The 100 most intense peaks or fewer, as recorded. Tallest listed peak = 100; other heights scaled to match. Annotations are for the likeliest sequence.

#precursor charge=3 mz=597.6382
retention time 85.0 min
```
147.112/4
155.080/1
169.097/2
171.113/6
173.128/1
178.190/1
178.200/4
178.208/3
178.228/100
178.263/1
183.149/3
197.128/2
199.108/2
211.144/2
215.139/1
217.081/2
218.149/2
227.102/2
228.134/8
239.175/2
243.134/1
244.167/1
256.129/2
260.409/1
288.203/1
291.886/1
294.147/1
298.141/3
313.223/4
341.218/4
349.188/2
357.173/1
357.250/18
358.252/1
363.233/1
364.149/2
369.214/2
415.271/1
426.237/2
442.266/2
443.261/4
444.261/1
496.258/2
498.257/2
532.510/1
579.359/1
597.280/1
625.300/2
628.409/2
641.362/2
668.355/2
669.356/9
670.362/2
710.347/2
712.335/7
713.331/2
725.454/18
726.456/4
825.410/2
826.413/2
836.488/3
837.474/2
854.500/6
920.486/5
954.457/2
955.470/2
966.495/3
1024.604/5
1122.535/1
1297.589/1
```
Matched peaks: 147.112 y1 +K | 218.149 y2 +A | 349.188 y3 +M | 496.258 y4 +F | 625.300 y5 +E | 712.335 y6 +S | 825.410 y7 +L | 954.457 y8 +E | 1122.535 y10 +PA | 443.261 b4 | 669.356 b6 +PE | 966.495 b9 +PAE | 426.237 b4-NH3 | 641.362 a6 | 444.261 b4 M+1 | 670.362 b6 M+1 | 826.413 y7 M+1
Possible identities:
#1 KTNVPEPAELSEFMAK (confidence 99%)
Modified residues: none
Molecular formula: C79H127N19O26S
Calculated mass: 1789.8920 Da
Error: +0.4 ppm
Explained intensity: 17%
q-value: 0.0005
Order not fixed by the main ion series: K1-V4, P5-E6, P7-A8

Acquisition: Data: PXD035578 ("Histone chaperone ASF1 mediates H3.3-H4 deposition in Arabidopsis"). The sample was taken from Arabidopsis thaliana. The study asks whether the Arabidopsis histone chaperone ASF1 works with the HIRA (H3.3) or CAF-1 (H3.1) deposition pathway. Immunoprecipitation-mass spectrometry of tagged ASF1A and ASF1B from inflorescences identified interacting proteins, alongside genetic, chromatin and transcriptomic analyses of asf1 mutants. The sample: strain: Col-0; method: IP-MS, 140 min gradient, Orbitrap. The proteins were cleaved with trypsin. Frag. method: HCD.